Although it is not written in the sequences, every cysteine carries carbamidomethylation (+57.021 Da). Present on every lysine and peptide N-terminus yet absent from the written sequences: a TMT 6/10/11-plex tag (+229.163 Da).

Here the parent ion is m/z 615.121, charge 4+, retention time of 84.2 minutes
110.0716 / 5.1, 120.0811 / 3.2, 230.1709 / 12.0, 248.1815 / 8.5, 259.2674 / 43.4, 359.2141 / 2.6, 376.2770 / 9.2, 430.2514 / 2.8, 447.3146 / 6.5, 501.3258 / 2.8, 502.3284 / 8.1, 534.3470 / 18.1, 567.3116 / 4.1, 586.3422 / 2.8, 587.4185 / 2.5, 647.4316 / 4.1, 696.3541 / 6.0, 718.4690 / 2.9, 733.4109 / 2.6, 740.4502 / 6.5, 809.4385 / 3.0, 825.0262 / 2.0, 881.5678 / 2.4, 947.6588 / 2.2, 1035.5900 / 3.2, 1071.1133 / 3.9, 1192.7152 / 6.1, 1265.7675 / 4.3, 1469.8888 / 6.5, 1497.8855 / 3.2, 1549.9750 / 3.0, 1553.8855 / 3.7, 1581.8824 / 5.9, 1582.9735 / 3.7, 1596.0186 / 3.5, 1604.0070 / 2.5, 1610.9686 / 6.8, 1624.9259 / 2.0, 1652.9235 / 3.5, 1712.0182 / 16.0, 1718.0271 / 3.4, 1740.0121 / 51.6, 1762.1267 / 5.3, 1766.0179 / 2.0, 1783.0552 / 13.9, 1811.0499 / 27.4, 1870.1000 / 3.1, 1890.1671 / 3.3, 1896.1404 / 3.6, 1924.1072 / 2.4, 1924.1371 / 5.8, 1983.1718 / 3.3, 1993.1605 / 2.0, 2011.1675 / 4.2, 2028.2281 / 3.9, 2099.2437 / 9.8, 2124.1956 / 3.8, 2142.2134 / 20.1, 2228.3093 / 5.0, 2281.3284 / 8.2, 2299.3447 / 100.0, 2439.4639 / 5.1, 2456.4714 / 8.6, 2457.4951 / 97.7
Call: not identified
Observed mass: 2456.455 Da

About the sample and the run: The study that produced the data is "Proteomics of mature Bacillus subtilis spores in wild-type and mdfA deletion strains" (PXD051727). The sample material stems from Bacillus subtilis PY79. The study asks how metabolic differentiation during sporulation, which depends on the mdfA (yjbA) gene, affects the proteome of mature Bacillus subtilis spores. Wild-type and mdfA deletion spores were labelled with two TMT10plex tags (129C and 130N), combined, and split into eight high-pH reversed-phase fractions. Recorded for this sample: strain: PY79; material: mature spores; extract: high pH reversed-phase peptide fraction; fraction: 6. Protein cleavage by trypsin. Which instrument? Orbitrap Fusion.